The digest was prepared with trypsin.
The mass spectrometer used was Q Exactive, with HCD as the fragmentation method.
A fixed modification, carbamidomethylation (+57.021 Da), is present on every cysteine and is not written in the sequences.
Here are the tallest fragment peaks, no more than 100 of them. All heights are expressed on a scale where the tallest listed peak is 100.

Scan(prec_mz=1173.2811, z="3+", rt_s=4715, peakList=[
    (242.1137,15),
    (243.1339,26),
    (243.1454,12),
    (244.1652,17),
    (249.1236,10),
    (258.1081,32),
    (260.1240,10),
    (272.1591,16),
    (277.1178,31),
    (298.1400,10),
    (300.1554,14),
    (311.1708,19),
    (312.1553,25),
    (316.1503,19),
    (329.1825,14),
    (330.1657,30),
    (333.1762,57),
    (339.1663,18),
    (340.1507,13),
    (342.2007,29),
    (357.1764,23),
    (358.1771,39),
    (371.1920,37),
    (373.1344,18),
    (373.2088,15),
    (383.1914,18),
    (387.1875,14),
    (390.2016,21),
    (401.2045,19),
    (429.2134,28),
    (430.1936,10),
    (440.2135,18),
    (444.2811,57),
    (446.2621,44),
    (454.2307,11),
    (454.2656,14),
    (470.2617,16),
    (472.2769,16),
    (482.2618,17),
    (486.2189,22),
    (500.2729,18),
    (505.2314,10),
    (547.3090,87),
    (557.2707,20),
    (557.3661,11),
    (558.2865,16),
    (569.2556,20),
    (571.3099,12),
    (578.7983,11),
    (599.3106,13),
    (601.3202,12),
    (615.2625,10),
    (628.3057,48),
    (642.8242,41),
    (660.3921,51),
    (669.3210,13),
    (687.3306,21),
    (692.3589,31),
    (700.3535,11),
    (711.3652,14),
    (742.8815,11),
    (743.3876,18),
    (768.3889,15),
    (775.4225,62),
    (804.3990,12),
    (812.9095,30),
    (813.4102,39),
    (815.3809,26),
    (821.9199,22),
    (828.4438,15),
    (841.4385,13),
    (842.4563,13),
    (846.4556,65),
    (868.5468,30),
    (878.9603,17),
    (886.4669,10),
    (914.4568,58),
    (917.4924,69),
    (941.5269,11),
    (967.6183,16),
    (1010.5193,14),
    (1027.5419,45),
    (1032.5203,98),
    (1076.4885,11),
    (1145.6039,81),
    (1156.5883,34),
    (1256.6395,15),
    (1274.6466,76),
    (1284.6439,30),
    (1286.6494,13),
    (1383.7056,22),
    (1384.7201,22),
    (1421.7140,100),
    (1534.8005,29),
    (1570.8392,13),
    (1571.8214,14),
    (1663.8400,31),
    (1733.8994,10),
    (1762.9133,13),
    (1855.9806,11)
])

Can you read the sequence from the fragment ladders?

The 3+ precursor at m/z 1173.2811 corresponds to a neutral mass of 3516.821 Da.

Series: y; read from: C-terminus; start: water plus a proton (19.018):
y? 333.1762: +314.1584 = a gap that fits K + W (order open)
y? 446.2621: +113.0859 = L/I
y? 547.3090: +101.0469 = T
y? 660.3921: +113.0831 = L/I
y? 775.4225: +115.0304 = D
y? 846.4556: +71.0331 = A
y? 917.4924: +71.0368 = A
y? 1032.5203: +115.0279 = D
y? 1145.6039: +113.0836 = L/I
y? 1274.6466: +129.0427 = E
y? 1421.7140: +147.0674 = F
y? 1534.8005: +113.0865 = L/I
y? 1663.8400: +129.0395 = E
y? 1762.9133: +99.0733 = V
MH+ minus the last y ion: 1754.92 = residues left unassigned

Beginning at a proton (1.007), read the b ions from the N-terminus:
b? 316.1503: +315.1430 = residues left unassigned
b? 430.1936: +114.0433 = N
b? 558.2865: +128.0929 = K
b? 687.3306: +129.0441 = E
b? 914.4568: +227.1262 = a gap that fits A + R, or L/I + N, or Q + V (order open)
b? 1027.5419: +113.0851 = L/I
b? 1156.5883: +129.0464 = E
b? 1284.6439: +128.0556 = Q
b? 1383.7056: +99.0617 = V

From b 1383.7056, y 1762.9133 and the neutral mass: 372.22 = residues left unassigned

Reading, N- to C-terminus: <315.1430>NKE<227.1262>LEQV<372.22>VELFELDAADLTL<314.1584> (unresolved stretches are given as masses). Leu and Ile weigh the same, so both are written L.

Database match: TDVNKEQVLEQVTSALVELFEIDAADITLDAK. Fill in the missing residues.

- TDV: calculated 315.143, observed 315.1430
- QV: calculated 227.127, observed 227.1262
- TSAL: calculated 372.201, observed 372.22
- DAK: calculated 314.159, observed 314.1584
Its calculated mass is 3516.809 Da, and the precursor gives 3516.821.

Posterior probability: 0.99
Peaks accounted for: 242.1137 TSA-H2O internal; 243.1339 LE internal; 243.1454 NK internal; 249.1236 FE-CO internal; 258.1081 EQ internal; 260.1240 TSA internal; 272.1591 SAL internal; 277.1178 FE internal; 298.1400 b3-H2O; 300.1554 IDA internal; 311.1708 QVT-H2O internal; 312.1553 DIT-H2O internal; 316.1503 b3; 329.1825 QVT internal; 330.1657 DIT internal; 333.1762 y3; 339.1663 EQV-H2O internal; 342.2007 VLE internal; 357.1764 EQV internal; 371.1920 LEQ internal; 373.1344 DAAD internal; 373.2088 TSAL internal; 390.2016 ELF internal; 401.2045 ADIT internal; 430.1936 b4; 446.2621 y4; 470.2617 EQVL internal; 505.2314 FEID internal; 547.3090 y5; 558.2865 b5; 578.7983 b10 2+; 642.8242 b11 2+; 660.3921 y6; 669.3210 b6-H2O; 687.3306 b6; 692.3589 b12 2+; 711.3652 y13 2+; 742.8815 b13 2+; 743.3876 b13 2+ isotope; 775.4225 y7; 812.9095 b15-H2O 2+; 813.4102 b15-NH3 2+; 821.9199 b15 2+; 828.4438 y8-H2O; 846.4556 y8; 886.4669 a8; 914.4568 b8; 917.4924 y9; 1010.5193 b9-NH3; 1027.5419 b9; 1032.5203 y10; 1145.6039 y11; 1156.5883 b10; 1256.6395 y12-H2O; 1274.6466 y12; 1284.6439 b11; 1383.7056 b12; 1384.7201 b12 isotope; 1421.7140 y13; 1534.8005 y14; 1663.8400 y15; 1762.9133 y16